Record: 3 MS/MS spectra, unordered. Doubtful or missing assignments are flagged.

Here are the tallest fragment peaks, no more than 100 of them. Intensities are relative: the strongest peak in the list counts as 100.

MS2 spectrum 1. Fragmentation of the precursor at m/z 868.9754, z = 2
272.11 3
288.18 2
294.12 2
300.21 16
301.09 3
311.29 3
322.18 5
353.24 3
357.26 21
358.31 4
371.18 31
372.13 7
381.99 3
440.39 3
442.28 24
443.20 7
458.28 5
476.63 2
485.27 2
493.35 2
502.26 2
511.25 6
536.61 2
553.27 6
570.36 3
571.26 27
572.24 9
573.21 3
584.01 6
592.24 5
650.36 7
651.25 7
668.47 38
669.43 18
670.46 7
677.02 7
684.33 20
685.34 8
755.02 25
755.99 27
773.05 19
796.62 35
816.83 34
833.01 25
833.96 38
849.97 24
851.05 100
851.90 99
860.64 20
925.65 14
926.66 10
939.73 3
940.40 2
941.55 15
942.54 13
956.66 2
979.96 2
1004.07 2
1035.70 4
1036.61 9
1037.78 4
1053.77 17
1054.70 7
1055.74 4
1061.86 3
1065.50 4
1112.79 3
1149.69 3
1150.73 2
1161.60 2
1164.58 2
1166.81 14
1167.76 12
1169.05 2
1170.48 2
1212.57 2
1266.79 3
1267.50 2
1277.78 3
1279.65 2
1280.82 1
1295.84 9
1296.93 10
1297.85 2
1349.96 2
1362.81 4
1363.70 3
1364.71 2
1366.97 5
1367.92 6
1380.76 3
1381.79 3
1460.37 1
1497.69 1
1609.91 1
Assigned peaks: no ion series assigned
Peptide: not identified
Neutral mass: 1735.936 Da

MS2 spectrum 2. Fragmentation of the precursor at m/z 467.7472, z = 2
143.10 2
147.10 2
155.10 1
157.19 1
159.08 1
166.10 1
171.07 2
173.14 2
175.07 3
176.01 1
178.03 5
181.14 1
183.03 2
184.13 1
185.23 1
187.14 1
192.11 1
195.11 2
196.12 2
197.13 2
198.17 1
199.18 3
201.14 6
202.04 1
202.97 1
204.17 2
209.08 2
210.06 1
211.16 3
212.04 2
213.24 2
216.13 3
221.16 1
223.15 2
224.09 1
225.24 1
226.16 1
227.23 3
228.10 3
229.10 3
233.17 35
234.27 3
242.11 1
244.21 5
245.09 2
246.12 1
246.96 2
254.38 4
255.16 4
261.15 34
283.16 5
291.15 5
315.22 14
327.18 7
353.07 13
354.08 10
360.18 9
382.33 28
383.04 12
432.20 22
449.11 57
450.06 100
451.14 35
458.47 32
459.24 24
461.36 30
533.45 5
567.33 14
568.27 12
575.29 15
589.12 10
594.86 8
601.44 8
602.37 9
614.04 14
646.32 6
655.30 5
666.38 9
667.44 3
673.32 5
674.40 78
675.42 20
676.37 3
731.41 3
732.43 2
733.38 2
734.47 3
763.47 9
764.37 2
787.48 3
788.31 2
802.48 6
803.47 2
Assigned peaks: no ion series assigned
Peptide: no peptide assigned
Neutral mass: 933.480 Da

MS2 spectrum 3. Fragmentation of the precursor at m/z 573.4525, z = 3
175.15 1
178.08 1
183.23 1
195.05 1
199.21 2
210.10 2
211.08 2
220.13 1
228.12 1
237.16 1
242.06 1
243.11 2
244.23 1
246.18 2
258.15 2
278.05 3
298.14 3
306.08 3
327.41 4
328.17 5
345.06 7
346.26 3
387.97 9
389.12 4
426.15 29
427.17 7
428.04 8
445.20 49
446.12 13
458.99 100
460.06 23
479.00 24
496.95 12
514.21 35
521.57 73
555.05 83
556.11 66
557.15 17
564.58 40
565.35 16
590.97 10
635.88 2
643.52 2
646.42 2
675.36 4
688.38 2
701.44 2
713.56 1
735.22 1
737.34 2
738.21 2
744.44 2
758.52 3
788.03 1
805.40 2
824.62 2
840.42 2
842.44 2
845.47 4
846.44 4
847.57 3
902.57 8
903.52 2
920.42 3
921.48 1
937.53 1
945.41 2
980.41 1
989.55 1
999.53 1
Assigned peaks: no ion series assigned
Peptide: no confident match
Neutral mass: 1717.336 Da

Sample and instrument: Derived from Saccharomyces cerevisiae. The study asks whether the histone H3K4 methyltransferase complex SET1C/COMPASS interacts with and methylates the SWI/SNF remodeler subunit Snf2 in vivo. GFP-tagged Snf2 was affinity-purified with GFP nanobodies from wild-type and set1 deletion yeast strains (three biological replicates each, plus untagged controls), and co-purifying proteins and modifications were identified by LC-MS/MS. enzyme=trypsin. Instrument for these spectra: Orbitrap Fusion. Expect fragment mass errors of up to 0.5 m/z.